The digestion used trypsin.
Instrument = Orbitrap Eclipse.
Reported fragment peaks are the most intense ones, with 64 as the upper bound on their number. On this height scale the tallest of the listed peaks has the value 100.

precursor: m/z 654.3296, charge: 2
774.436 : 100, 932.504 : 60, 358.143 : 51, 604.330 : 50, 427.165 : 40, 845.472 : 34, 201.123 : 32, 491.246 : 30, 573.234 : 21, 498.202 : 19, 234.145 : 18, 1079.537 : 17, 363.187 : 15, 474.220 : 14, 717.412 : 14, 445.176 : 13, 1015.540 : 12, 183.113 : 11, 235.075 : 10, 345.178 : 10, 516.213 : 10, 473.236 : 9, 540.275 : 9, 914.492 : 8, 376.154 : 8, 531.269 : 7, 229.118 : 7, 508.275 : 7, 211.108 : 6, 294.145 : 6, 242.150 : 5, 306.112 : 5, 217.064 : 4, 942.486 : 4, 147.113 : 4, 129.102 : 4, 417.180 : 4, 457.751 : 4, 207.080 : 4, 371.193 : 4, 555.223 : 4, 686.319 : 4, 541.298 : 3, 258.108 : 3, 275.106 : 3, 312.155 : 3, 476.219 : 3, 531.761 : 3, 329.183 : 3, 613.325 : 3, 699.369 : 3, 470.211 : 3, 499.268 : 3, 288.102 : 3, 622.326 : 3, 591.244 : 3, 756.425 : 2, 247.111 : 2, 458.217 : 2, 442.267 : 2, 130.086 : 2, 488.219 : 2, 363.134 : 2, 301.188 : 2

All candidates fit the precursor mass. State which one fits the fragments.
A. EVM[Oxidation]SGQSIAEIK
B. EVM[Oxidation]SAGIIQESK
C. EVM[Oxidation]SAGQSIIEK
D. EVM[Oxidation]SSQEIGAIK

B
Tally of matched b and y ions: 7 for A, 14 for B, 10 for C and 7 for D.

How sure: 99%
Annotated peaks: y1-H2O+ = 129.102 | y1-NH3+ = 130.086 | y1+ = 147.113 | a2+ = 201.123 | M[Oxidation]S-CO internal = 207.080 | b2-H2O+ = 211.108 | M[Oxidation]S-H2O internal = 217.064 | b2+ = 229.118 | y2+ = 234.145 | M[Oxidation]S internal = 235.075 | IQ internal = 242.150 | VM[Oxidation] internal = 247.111 | QE internal = 258.108 | M[Oxidation]SA-H2O internal = 288.102 | M[Oxidation]SA internal = 306.112 | b3-CH4SO+ = 312.155 | SAGI internal = 329.183 | y3-H2O+ = 345.178 | b3-H2O+ = 358.143 | M[Oxidation]SAG internal = 363.134 | y3+ = 363.187 | IQE internal = 371.193 | b3+ = 376.154 | b4-H2O+ = 445.176 | y9-H2O++ = 457.751 | y4-H2O+ = 473.236 | y4-NH3+ = 474.220 | y4+ = 491.246 | y10-CH4SO++ = 508.275 | b5-H2O+ = 516.213 | y10-H2O++ = 531.269 | y10-NH3++ = 531.761 | y10++ = 540.275 | b6-H2O+ = 573.234 | b6+ = 591.244 | y5+ = 604.330 | p-CH4SO++ = 622.326 | b7-H2O+ = 686.319 | y6+ = 717.412 | y7-H2O+ = 756.425 | y7+ = 774.436 | y8+ = 845.472 | y9-H2O+ = 914.492 | y9+ = 932.504 | y10-CH4SO+ = 1015.540 | y10+ = 1079.537